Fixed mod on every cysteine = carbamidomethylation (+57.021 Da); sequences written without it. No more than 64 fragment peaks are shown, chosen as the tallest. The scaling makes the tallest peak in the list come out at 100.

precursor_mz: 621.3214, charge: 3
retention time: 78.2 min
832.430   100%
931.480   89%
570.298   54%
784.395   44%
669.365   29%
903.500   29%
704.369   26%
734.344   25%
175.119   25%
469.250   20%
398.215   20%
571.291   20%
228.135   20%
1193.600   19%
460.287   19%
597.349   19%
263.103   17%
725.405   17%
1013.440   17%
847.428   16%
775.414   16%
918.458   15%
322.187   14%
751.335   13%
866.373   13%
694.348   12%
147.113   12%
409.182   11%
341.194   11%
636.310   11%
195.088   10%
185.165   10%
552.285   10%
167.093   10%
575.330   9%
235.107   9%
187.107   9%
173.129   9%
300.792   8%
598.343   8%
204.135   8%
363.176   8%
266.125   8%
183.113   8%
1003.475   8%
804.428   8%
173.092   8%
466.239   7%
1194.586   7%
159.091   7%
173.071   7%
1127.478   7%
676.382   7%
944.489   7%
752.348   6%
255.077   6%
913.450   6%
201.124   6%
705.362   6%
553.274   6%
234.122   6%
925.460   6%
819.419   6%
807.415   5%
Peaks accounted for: y1+ +K = 147.113; y2+ +G = 204.135; y3+ +H = 341.194; y4+ +G = 398.215; y5+ +A = 469.250; y6+ +T = 570.298; y7+ +V = 669.365; y8+ +D = 784.395; y9+ +F = 931.480; y9++ = 466.239; b5+ = 575.330; b6+ +E = 704.369; b7+ +A = 775.414; b8+ +G = 832.430; b11+ +VFD = 1193.600; y2-NH3+ = 187.107; y6-H2O+ = 552.285; y6-NH3+ = 553.274; y9-H2O+ = 913.450; y12-NH3++ = 571.291; a6+ = 676.382; internal-GH-CO = 167.093; internal-TA = 173.092; internal-VT-CO = 173.129; internal-VT-H2O = 183.113; internal-GH = 195.088; internal-VT = 201.124; internal-AGV = 228.135; internal-FD-CO = 235.107; internal-FD = 263.103; internal-AGH = 266.125
Best match: GRVVYEAGVFDVTAGHGK
Match confidence: confident, 99%
Calculated monoisotopic mass: 1860.9482 Da
Cleavages seen: 13 of 17
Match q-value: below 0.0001
Organism: Rattus norvegicus
Measured neutral mass: 1860.942 Da

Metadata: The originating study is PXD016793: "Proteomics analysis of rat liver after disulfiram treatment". The material is from Rattus norvegicus. Experimental condition: strain: Sprague-Dawley; material: liver; treatment: disulfiram; dose: 100 mg/kg body weight; medium: standard diet; time: 12 weeks. Enzymatic digestion was performed using trypsin. Fragmentation was carried out by HCD, with Q Exactive as the instrument.